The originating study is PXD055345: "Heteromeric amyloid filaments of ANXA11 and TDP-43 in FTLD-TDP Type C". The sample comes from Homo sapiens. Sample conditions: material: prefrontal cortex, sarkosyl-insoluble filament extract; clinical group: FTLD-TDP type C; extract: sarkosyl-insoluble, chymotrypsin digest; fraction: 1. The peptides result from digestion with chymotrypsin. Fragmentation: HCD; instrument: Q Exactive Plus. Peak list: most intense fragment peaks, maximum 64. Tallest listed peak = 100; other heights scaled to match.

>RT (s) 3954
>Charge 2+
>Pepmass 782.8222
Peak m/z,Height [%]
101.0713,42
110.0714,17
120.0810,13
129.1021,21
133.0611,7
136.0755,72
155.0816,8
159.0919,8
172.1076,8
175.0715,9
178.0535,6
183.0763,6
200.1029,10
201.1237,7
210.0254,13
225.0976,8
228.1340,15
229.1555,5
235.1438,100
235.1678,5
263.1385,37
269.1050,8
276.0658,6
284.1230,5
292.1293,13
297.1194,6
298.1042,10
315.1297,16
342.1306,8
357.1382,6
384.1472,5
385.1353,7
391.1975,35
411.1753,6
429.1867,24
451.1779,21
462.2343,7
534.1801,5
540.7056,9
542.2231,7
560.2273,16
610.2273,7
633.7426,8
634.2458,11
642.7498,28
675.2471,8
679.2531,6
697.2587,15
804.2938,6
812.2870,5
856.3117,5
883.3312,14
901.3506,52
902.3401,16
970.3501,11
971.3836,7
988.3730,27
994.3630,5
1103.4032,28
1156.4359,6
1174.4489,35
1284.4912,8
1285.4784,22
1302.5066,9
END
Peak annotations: [(292.1293, "y2 +SW"), (429.1867, "y3 +H"), (560.2273, "y4 +M"), (675.2471, "y5 +D"), (804.2938, "y6 +E"), (901.3506, "y7 +P"), (451.1779, "y7^2"), (988.3730, "y8 +S"), (1103.4032, "y9 +D"), (1174.4489, "y10 +A"), (1302.5066, "y11 +Q"), (263.1385, "b2 +YV"), (391.1975, "b3 +Q"), (462.2343, "b4 +A"), (411.1753, "y3-H2O"), (542.2231, "y4-H2O"), (883.3312, "y7-H2O"), (1156.4359, "y10-H2O"), (1284.4912, "y11-H2O"), (1285.4784, "y11-NH3"), (642.7498, "y11-H2O^2"), (235.1438, "a2"), (172.1076, "internal QA-CO"), (200.1029, "internal QA"), (225.0976, "internal HS"), (228.1340, "internal VQ"), (269.1050, "internal MH"), (315.1297, "internal QAD"), (342.1306, "internal PED"), (610.2273, "internal PEDMH"), (697.2587, "internal PEDMHS"), (101.0713, "Imm-Q"), (110.0714, "Imm-H"), (136.0755, "Imm-Y"), (159.0919, "Imm-W")]
Candidate sequences:
  YVQADSPEDMHSW (0.99)
Chemical formula: C68H93N17O24S
Theoretical neutral mass: 1563.6300 Da
Error: -0.1 ppm
Share of listed intensity explained: 76%
Bonds covered: 10 of 12
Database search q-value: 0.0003
From protein: Pleckstrin homology domain-containing family A member 2 (PLEKHA2, Q9HB19)
Taxon: Homo sapiens